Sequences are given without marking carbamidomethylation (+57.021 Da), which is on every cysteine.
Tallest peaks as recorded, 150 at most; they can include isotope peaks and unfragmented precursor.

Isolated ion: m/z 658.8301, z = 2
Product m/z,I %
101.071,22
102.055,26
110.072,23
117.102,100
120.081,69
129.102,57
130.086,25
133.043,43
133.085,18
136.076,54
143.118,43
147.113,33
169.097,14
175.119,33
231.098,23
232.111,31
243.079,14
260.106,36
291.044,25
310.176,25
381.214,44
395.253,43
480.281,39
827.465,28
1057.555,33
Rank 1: VCTEFSLVAYK
Reliability: very high
Next best: none found
Chemical formula: C60H93N13O18S
Calculated monoisotopic mass: 1315.6482 Da
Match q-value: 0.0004
Specificity: one end was not made by the enzyme
Stretches of unproven order: V1-C2, T3-E4, F5-L7
Fragment matches:
imm(F): 120.081
y1-H2O: 129.102
imm(Y): 136.076
y3: 381.214
imm(C(cam)): 133.043
y4: 480.281
b2: 260.106
y9: 1057.555
y1: 147.113
a2: 232.111
y7: 827.465
imm(E): 102.055
y1-NH3: 130.086
y2: 310.176
int. TE: 231.098

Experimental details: The sample derives from Rattus norvegicus. Sample conditions: method: nanoLC-MS/MS, data-dependent acquisition, label-free. The proteins had been digested by trypsin.